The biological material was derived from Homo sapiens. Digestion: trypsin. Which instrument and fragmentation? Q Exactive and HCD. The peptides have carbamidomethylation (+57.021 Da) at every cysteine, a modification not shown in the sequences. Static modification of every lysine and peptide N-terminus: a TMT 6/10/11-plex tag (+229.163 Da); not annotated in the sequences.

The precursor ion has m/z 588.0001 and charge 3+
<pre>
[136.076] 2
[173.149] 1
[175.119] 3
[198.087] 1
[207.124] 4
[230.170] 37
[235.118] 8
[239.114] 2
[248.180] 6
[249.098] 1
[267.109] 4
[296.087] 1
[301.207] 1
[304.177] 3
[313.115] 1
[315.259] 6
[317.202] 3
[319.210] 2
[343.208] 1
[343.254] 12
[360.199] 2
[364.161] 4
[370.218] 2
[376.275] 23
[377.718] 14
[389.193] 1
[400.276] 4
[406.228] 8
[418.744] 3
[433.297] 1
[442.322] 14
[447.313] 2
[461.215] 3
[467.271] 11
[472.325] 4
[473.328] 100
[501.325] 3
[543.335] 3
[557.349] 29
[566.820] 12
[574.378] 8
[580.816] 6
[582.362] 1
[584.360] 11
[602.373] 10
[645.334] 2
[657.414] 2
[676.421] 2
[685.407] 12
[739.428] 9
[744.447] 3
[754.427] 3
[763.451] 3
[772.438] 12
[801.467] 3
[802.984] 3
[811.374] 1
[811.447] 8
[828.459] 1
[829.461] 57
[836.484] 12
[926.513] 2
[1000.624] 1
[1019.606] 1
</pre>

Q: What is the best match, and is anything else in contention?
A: {"LVDQSGPPHEPK": "99%"}

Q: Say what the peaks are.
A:
m/z 376.275: y1 +K
m/z 473.328: y2 +P
m/z 602.373: y3 +E
m/z 739.428: y4 +H
m/z 370.218: y4 2+
m/z 836.484: y5 +P
m/z 418.744: y5 2+
m/z 467.271: y6 2+ +P
m/z 343.254: b1 +L
m/z 442.322: b2 +V
m/z 557.349: b3 +D
m/z 685.407: b4 +Q
m/z 772.438: b5 +S
m/z 829.461: b6 +G
m/z 926.513: b7 +P
m/z 580.816: b9 2+ +PH
m/z 645.334: b10 2+ +E
m/z 584.360: y3-H2O
m/z 754.427: b5-H2O
m/z 811.447: b6-H2O
m/z 315.259: a1
m/z 657.414: a4
m/z 744.447: a5
m/z 801.467: a6
m/z 207.124: internal PH-CO
m/z 235.118: internal PH
m/z 239.114: internal HE-CO
m/z 249.098: internal HE-H2O
m/z 267.109: internal HE
m/z 364.161: internal PHE
m/z 389.193: internal GPPH
m/z 461.215: internal PPHE
m/z 230.170: cleaved tag